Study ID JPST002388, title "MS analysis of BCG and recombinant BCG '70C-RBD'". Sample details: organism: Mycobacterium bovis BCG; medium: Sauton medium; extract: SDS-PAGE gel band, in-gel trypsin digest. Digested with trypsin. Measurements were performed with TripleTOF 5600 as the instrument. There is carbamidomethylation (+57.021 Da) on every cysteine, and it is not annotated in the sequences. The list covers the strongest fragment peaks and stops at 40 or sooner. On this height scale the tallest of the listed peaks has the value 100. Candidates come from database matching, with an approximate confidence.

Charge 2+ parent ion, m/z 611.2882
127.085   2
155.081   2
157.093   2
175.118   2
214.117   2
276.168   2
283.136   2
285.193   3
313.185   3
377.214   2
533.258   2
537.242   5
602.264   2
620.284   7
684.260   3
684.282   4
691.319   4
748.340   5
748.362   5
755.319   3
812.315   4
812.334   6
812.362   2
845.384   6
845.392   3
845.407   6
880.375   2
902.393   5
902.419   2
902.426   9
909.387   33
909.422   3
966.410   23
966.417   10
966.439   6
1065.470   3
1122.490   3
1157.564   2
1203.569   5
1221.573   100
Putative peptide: VGVGPGAM[Oxidation]CTTR 99%
Mods: oxidation on M8
Calculated mass: 1220.5642 Da
Error: -1.9 ppm
Cleavages seen: 11 of 11
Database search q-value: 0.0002
Observed mass: 1220.562 Da
Residues the ladder does not order: none
Marked peaks:
ion	m/z
y8	909.387
y9	966.410
y7	812.334
y7-CH4SO	748.340
y4	537.242
y5	684.282
y6-CH4SO	691.319
y8-CH4SO	845.392
y6	755.319
b4	313.185
y10	1065.470
y11	1122.490
a4	285.193
internal GPGA	283.136
y2	276.168
internal GVG	214.117
y1	175.118
y3	377.214